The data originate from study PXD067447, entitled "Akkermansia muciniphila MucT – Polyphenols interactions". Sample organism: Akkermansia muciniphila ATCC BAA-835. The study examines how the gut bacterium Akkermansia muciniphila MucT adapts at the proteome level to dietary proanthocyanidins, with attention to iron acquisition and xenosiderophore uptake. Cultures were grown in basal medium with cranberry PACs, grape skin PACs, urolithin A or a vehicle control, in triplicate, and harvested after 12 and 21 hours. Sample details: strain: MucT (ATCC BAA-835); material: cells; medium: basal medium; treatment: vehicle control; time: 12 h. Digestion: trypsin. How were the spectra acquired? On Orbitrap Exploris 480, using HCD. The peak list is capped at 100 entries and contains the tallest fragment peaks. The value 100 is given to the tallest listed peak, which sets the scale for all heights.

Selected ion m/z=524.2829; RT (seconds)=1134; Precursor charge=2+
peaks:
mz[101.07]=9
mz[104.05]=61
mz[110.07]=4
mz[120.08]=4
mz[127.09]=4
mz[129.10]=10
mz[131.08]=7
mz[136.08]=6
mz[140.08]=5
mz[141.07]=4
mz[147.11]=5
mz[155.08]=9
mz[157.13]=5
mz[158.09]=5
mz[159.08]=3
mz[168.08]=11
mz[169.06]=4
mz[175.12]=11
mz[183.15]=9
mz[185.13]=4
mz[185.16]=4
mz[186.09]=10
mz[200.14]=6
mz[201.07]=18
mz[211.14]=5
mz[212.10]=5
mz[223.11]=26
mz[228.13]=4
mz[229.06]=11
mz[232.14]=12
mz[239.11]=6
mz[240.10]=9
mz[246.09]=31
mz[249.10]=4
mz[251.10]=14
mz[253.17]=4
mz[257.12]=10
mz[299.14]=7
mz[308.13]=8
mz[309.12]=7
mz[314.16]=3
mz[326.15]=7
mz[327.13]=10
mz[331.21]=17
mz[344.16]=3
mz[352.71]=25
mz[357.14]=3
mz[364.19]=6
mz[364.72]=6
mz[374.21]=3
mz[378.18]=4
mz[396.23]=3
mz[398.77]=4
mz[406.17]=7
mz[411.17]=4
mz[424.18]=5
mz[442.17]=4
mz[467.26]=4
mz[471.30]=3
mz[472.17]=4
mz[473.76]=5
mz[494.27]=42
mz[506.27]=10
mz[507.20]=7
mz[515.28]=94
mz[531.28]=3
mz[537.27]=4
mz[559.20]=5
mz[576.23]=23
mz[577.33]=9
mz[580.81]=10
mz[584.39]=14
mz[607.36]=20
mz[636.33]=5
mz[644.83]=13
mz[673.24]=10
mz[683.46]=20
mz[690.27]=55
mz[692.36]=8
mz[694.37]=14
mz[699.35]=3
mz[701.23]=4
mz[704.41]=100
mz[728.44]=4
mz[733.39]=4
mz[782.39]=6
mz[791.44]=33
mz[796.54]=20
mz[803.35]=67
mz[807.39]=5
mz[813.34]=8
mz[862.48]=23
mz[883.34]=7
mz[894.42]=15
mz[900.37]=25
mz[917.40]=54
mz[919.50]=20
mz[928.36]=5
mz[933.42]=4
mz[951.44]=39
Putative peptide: QGASPLYVGR
ID confidence: 99%
PTMs: none
Elemental formula: C46H74N14O14
Error: +0.3 ppm
From protein: Heavy metal translocating P-type ATPase (Amuc_0876, B2UQH4)
Residues: 539-548
Organism: Akkermansia muciniphila
Residues the ladder does not order: none
Peaks accounted for: y6 at 704.41; precursor-H2O++ at 515.28; y4 at 494.27; y7 at 791.44; y6++ at 352.71; y8 at 862.48; y9 at 919.50; y5 at 607.36; y3 at 331.21; y2 at 232.14; b2-H2O at 168.08; y1 at 175.12; b2 at 186.09; b3 at 257.12; b4-NH3 at 327.13; b3-NH3 at 240.10; a1 at 101.07; b4-H2O at 326.15; b3-H2O at 239.11; imm(Y) at 136.08; a2 at 158.09; b5-NH3 at 424.18; b2-NH3 at 169.06; b6-NH3 at 537.27; int. PLY at 374.21; b4 at 344.16; b7-H2O at 699.35